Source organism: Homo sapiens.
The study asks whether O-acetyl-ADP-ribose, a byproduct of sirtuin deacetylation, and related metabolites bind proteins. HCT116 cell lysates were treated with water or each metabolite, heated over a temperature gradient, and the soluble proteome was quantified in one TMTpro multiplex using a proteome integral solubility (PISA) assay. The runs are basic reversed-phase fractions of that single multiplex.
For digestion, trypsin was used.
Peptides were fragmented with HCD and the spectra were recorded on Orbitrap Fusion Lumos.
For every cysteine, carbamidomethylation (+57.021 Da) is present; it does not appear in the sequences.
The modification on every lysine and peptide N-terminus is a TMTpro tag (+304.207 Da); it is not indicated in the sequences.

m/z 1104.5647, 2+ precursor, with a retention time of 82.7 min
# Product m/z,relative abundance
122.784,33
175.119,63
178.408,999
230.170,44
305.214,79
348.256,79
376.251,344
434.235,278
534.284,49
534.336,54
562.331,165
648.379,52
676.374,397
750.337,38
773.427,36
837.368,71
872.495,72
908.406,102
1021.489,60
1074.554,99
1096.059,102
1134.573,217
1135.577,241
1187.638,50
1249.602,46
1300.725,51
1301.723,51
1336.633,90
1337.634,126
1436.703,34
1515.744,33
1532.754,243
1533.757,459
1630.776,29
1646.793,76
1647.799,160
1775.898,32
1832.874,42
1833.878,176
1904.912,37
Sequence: AWNPVSDLLASGSGDSTAR
ID confidence: 99%
Mods: only the fixed ones; Chemical formula: C88[13C]7H151N25[15N]2O33; Precursor error: +0.2 ppm; Share of listed intensity explained: 61%; Cleavages seen: 13 of 18; Neutral mass: 2207.115 Da; Peptide ends: one end was not made by the enzyme; Order taken from the database: G12-D15, S16-A18
What each peak is:
175.119 → y1
434.235 → y4
750.337 → y8
837.368 → y9
908.406 → y10
1021.489 → y11
1134.573 → y12
1249.602 → y13
1336.633 → y14
1532.754 → y16
1646.793 → y17
1832.874 → y18
376.251 → b1
562.331 → b2
676.374 → b3
773.427 → b4
872.495 → b5
1074.554 → b7
1187.638 → b8
1300.725 → b9
348.256 → a1
534.336 → a2
648.379 → a3
1096.059 → precursor-17^2
305.214 → whole tag
1135.577 → y12+i
1301.723 → b9+i
1337.634 → y14+i